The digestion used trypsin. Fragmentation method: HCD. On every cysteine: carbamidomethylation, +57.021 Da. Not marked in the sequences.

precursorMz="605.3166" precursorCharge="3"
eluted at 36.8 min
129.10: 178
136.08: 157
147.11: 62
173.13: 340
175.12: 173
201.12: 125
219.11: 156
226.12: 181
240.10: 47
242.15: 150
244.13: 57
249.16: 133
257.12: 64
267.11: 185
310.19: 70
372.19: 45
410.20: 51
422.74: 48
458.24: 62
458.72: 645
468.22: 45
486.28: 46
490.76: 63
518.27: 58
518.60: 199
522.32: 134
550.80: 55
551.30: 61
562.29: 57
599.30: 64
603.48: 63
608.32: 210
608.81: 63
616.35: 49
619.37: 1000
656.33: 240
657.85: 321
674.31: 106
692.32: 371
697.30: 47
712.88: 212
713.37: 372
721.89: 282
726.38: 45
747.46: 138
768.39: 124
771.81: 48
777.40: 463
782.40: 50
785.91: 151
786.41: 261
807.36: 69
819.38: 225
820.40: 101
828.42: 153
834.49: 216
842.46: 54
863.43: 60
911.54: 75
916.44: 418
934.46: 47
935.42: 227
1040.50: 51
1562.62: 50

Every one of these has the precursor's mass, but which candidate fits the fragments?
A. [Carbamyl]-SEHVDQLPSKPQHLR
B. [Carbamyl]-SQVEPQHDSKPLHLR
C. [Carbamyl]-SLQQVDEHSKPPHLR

C = [Carbamyl]-SLQQVDEHSKPPHLR. Tally of matched b and y ions: 3 for A, 3 for B and 14 for C.

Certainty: high
Fragment annotation: 175.12 y1 | 226.12 b2-H2O | 242.15 internal-LQ | 244.13 b2 | 257.12 internal-QQ | 310.19 y5^2+ | 372.19 b3 | 486.28 y8^2+ | 522.32 y4 | 550.80 y9^2+ | 551.30 y9^2+ M+1 | 608.32 y10^2+ | 619.37 y5 | 657.85 y11^2+ | 712.88 y12-H2O^2+ | 713.37 y12-NH3^2+ | 721.89 y12^2+ | 747.46 y6 | 777.40 y13-NH3^2+ | 785.91 y13^2+ | 786.41 y13^2+ M+1 | 834.49 y7